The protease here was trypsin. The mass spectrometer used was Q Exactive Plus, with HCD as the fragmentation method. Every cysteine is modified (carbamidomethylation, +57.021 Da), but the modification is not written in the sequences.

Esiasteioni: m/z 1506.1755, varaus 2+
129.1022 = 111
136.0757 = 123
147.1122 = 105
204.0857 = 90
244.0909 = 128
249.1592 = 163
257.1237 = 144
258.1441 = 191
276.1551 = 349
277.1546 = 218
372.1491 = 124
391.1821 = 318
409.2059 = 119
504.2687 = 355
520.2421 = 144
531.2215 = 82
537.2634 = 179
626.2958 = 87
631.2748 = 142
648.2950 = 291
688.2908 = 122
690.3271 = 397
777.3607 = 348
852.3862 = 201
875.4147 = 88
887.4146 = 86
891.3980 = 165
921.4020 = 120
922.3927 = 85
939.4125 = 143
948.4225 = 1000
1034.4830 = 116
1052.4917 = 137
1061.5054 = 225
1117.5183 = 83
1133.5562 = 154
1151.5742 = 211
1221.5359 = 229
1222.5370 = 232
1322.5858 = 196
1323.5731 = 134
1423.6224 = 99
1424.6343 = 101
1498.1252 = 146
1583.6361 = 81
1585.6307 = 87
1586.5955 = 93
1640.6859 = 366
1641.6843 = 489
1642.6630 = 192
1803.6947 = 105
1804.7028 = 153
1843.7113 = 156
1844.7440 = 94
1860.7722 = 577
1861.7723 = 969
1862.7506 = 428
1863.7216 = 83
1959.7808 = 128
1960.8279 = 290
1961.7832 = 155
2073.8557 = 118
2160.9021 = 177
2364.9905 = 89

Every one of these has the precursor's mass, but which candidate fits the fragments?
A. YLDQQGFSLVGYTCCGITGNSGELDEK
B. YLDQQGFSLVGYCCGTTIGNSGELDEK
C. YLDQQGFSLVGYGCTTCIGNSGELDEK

Best fit: C

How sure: 0.99
Fragment assignments: y(9) at 948.4225, y(17) 13C at 1861.7723, y(17) at 1860.7722, y(15) 13C at 1641.6843, y(6) at 690.3271, y(15) at 1640.6859, y(4) at 504.2687, y(2) at 276.1551, y(7) at 777.3607, y(3) at 391.1821, b(5) at 648.2950, y(11) 13C at 1222.5370, y(11) at 1221.5359, y(10) at 1061.5054, b(2) at 277.1546, b(10) at 1151.5742, b(7) at 852.3862, y(12) at 1322.5858, y(2)-18 at 258.1441, y(8) at 891.3980, a(2) at 249.1592, y(17)-17 at 1843.7113, b(10)-18 at 1133.5562, b(4) at 520.2421, int QQ at 257.1237, b(8) at 939.4125, b(5)-17 at 631.2748, b(9) at 1052.4917, int DQ at 244.0909, int DQQ at 372.1491, imm. Y at 136.0757, b(6)-17 at 688.2908, b(8)-18 at 921.4020, b(9)-18 at 1034.4830, y(1)-18 at 129.1022, y(1) at 147.1122, y(26)^2+ at 1424.6343, y(13) at 1423.6224, b(8)-17 at 922.3927, y(14) at 1583.6361